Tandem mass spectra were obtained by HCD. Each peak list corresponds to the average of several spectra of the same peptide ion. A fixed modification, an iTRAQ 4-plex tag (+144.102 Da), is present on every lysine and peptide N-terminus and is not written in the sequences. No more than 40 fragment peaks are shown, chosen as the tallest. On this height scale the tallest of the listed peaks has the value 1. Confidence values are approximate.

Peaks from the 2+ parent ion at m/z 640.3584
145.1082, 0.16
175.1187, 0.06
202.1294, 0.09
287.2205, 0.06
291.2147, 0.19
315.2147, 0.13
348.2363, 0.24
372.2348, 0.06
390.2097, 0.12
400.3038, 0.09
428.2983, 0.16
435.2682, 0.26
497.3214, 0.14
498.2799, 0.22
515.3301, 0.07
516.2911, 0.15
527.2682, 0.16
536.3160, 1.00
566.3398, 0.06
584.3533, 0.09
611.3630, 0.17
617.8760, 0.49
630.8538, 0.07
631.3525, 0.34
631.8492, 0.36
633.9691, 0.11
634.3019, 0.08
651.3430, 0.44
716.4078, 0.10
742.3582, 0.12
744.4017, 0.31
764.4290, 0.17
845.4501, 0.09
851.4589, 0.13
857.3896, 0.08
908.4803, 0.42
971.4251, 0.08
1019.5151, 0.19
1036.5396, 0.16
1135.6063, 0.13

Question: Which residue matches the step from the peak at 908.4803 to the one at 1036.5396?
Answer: The difference is 128.0593, which corresponds to glutamine (Q), residue mass 128.0586.

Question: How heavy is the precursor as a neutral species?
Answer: First m/z − 1.00728, then × 2: 1278.702 Da.

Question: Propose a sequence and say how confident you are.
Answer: VQGSIDTSGK 0.99

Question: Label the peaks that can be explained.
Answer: {"tag ion": 145.1082, "y(1)": 291.2147, "y(2)": 348.2363, "b(2)": 372.2348, "y(3)": 435.2682, "b(4)-H2O": 498.2799, "b(4)": 516.2911, "y(4)": 536.3160, "b(5)-H2O": 611.3630, "p-H2O^2": 631.3525, "p-NH3^2": 631.8492, "y(5)": 651.3430, "a(6)": 716.4078, "b(6)": 744.4017, "y(6)": 764.4290, "b(7)": 845.4501, "y(7)": 851.4589, "y(8)": 908.4803, "y(9)-NH3": 1019.5151, "y(9)": 1036.5396}

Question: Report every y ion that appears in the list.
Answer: y1, y2, y3, y4, y5, y6, y7, y8 and y9.

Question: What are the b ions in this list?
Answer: b2, b4, b6 and b7.

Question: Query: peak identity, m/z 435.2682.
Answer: The annotation at m/z 435.2682 is y(3), which stands for the last 3 residues (SGK), charge 1+.